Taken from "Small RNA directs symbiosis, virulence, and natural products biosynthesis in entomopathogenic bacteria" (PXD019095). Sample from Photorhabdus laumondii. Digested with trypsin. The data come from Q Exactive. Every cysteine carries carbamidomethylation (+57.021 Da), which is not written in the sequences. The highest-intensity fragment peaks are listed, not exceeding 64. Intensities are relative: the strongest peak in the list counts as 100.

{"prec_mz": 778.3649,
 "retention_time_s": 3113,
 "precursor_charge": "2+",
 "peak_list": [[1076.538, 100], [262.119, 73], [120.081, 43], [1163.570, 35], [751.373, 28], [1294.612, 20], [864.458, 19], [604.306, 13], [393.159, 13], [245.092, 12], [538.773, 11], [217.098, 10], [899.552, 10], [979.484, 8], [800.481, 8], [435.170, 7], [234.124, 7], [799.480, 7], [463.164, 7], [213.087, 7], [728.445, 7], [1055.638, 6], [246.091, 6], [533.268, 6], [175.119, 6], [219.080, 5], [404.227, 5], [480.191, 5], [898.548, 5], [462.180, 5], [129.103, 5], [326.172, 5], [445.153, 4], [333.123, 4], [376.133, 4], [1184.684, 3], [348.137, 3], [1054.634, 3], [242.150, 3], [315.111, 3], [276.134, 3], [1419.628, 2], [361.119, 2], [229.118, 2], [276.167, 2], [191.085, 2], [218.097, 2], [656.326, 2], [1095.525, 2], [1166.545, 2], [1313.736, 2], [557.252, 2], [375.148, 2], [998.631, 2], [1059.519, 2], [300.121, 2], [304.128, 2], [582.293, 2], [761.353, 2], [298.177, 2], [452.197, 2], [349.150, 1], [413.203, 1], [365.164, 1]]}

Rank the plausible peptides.
1. FNMSPDIFAEQTR | 0.99

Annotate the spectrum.
120.081 [immonium F]; 175.119 [y1]; 191.085 [int(MS-28)]; 213.087 [int(PD)]; 218.097 [int(NM-28)]; 219.080 [int(MS)]; 229.118 [int(DI)]; 234.124 [a2]; 245.092 [b2-17]; 246.091 [int(NM)]; 262.119 [b2]; 276.167 [y2]; 300.121 [int(SPD)]; 315.111 [int(NMS-18)]; 326.172 [int(PDI)]; 333.123 [int(NMS)]; 365.164 [a3]; 375.148 [b3-18]; 376.133 [b3-17]; 393.159 [b3]; 404.227 [y3]; 413.203 [int(SPDI)]; 452.197 [a4]; 462.180 [b4-18]; 463.164 [b4-17]; 480.191 [b4]; 533.268 [y4]; 538.773 [y9^2]; 582.293 [y10^2]; 604.306 [y5]; 751.373 [y6]; 864.458 [y7]; 979.484 [y8]; 1059.519 [y9-17]; 1076.538 [y9]; 1163.570 [y10]; 1294.612 [y11]

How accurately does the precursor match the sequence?
The mass error is +1.0 ppm, as the calculated m/z is 778.3641.

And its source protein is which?
Periplasmic chaperone PpiD (ppiD, A0A6L9JNT7), residues 145 to 157.